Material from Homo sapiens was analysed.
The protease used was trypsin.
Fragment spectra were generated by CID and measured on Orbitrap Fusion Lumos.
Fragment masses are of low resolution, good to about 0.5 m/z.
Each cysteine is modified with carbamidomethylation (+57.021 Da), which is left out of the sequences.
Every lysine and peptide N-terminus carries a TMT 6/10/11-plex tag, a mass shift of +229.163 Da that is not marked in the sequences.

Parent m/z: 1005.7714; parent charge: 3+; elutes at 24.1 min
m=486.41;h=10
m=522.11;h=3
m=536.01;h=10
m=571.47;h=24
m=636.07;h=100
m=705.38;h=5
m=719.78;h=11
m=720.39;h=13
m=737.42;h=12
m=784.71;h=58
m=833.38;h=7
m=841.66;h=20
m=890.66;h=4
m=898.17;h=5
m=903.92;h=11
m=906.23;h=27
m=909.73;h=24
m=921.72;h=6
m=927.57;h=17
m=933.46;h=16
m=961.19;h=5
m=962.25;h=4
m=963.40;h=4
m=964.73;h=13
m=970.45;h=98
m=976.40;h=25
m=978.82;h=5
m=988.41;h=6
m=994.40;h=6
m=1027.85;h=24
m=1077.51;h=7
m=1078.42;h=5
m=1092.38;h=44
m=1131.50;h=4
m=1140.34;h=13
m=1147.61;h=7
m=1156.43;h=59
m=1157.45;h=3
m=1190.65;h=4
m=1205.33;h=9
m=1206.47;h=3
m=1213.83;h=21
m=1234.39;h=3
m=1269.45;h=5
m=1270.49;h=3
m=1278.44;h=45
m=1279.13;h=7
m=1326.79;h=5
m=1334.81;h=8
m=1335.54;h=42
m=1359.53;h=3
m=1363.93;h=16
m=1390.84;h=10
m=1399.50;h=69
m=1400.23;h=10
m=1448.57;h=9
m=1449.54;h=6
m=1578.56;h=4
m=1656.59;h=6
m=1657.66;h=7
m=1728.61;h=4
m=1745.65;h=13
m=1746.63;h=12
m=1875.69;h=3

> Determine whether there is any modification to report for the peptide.
Yes. To be listed: oxidation on M3.

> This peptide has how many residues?
Peptide length = 26 residues.

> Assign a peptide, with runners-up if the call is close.
TAM(+15.99)STPHVAEPAENEQDEQDENGAEA (99%)

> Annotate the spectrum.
{"b7 2+": 486.41, "b8 2+": 536.01, "b9 2+": 571.47, "b10 2+ or b4": 636.07, "y7": 705.38, "b12 2+": 719.78, "b5": 737.42, "b13 2+": 784.71, "y8": 833.38, "b14 2+": 841.66, "b15 2+": 906.23, "b16 2+": 970.45, "b17 2+": 1027.85, "y10": 1077.51, "y10 isotope": 1078.42, "b18 2+": 1092.38, "y21 2+": 1140.34, "b19 2+": 1156.43, "y22 2+": 1190.65, "y11": 1205.33, "y11 isotope": 1206.47, "b20 2+": 1213.83, "y23 2+": 1234.39, "b21 2+": 1278.44, "b22 2+": 1335.54, "b23 2+": 1363.93, "b24 2+": 1399.50, "y13": 1448.57, "y13 isotope": 1449.54, "y16-NH3": 1728.61, "y16": 1745.65, "y16 isotope": 1746.63}

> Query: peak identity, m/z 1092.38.
You are looking at b18 2+ at m/z 1092.38, which corresponds to the first 18 residues (TAMSTPHVAEPAENEQDE), charge 2+.